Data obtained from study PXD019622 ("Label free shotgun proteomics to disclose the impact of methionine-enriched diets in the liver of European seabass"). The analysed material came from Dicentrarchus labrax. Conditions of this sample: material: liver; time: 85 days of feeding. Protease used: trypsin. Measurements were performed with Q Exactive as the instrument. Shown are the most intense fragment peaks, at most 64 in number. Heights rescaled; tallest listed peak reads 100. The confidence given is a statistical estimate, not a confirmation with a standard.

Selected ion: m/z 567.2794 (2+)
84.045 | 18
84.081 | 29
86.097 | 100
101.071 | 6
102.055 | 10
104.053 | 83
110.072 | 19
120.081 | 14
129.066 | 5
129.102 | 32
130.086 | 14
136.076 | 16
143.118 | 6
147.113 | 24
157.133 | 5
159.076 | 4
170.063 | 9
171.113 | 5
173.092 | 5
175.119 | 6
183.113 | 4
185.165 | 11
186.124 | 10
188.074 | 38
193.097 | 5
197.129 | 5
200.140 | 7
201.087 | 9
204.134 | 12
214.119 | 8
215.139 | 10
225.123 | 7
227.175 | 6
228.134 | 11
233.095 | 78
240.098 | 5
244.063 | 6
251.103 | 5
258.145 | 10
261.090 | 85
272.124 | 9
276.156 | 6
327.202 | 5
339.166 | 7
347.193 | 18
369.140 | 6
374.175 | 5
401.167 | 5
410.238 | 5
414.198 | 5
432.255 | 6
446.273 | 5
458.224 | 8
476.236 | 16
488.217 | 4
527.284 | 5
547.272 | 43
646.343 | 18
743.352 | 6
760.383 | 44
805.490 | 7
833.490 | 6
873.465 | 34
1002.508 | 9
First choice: MEINVAEAEK (99%)
PTMs: none | Formula: C47H80N12O18S | Bonds covered: 9 of 9 | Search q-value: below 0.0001 | Protein: PX domain-containing protein (snx4, A0A8C4EZA6) | Organism: Dicentrarchus labrax | Neutral mass: 1132.544 Da | Residues whose order the peaks leave open: none
Fragment assignments:
86.097,immonium L/I
261.090,b(2)
104.053,immonium M
233.095,a(2)
760.383,y(7)
547.272,y(5)
873.465,y(8)
129.102,y(1)-H2O
84.081,immonium K-NH3
147.113,y(1)
84.045,immonium E-H2O
347.193,y(3)
646.343,y(6)
476.236,y(4)
130.086,y(1)-NH3
228.134,internal IN
186.124,internal NV-CO
258.145,y(2)-H2O
102.055,immonium E
201.087,internal AE
1002.508,y(9)
272.124,internal AEA
458.224,y(4)-H2O
214.119,internal NV
200.140,internal IN-CO
743.352,y(7)-NH3
276.156,y(2)
143.118,internal VA-CO
327.202,internal INV
401.167,internal AEAE
173.092,internal AE-CO
171.113,internal VA
414.198,internal NVAE
374.175,b(3)
488.217,b(4)